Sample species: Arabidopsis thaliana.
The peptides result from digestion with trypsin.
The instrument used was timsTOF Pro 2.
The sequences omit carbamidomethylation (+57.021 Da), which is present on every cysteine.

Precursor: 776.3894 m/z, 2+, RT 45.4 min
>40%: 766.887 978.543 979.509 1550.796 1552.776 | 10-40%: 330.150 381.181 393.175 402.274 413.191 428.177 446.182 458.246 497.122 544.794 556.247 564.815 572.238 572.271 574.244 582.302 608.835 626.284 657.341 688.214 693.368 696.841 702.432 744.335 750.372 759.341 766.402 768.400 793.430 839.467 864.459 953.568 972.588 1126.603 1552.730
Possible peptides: unassigned
Neutral mass: 1550.764 Da